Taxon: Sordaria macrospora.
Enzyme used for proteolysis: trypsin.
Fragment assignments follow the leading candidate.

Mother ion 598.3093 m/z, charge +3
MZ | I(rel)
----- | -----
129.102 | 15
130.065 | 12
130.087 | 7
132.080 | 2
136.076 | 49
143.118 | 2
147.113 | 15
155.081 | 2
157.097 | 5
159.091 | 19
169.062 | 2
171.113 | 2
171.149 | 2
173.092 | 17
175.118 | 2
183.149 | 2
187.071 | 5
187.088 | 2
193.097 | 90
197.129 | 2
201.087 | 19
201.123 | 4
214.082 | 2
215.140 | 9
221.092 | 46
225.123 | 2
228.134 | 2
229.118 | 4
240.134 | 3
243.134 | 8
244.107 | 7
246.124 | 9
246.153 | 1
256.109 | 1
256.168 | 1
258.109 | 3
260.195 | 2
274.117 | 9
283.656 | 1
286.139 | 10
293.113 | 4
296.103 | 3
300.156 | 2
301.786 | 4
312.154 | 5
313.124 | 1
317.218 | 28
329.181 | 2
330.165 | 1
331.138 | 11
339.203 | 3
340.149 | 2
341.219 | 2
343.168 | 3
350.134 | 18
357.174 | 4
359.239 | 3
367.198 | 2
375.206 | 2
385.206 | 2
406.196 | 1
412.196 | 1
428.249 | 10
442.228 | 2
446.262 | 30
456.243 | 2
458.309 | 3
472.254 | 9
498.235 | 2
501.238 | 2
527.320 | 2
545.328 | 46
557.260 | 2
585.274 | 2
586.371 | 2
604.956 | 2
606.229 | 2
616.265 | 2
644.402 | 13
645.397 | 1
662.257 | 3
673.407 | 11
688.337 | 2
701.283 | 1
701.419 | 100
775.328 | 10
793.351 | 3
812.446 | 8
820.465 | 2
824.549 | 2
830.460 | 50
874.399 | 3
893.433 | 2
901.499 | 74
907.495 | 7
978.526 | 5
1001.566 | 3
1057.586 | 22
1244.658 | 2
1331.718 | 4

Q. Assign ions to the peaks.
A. y1-H2O (129.102), y1-NH3 (130.087), Y immonium (136.076), internal VA-CO (143.118), y1 (147.113), internal GV (157.097), W immonium (159.091), internal EG-H2O (169.062), internal VA (171.113), internal AE-CO (173.092), internal EG (187.071), a2 (193.097), internal AE (201.087), internal LS (201.123), internal EL-CO (215.140), b2 (221.092), internal EL-H2O (225.123), internal GVA (228.134), internal VE (229.118), internal EL (243.134), internal WG (244.107), internal SW-CO (246.124), internal SW-H2O (256.109), internal GVV (256.168), internal AEG (258.109), y2 (260.195), internal SW (274.117), internal EGV (286.139), internal YE (293.113), internal VAE (300.156), internal ELS-H2O (312.154), y3 (317.218), internal ELS (330.165), internal SWG (331.138), b3 (350.134), internal GVAE (357.174), internal EGVV (385.206), internal YEL (406.196), y4-H2O (428.249), y4 (446.262), y5-H2O (527.320), y5 (545.328), y6 (644.402), y7 (701.419), b7 (793.351), y8-H2O (812.446), y8 (830.460), y9 (901.499), y11 (1057.586)

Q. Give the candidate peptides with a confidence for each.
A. GYELSWGVAEGVVEGIK (high)

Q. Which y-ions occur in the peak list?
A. y1, y2, y3, y4, y5, y6, y7, y8, y9 and y11.

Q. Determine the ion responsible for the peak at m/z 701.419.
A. You are looking at y7 at m/z 701.419, which corresponds to the last 7 residues (GVVEGIK), charge 1+.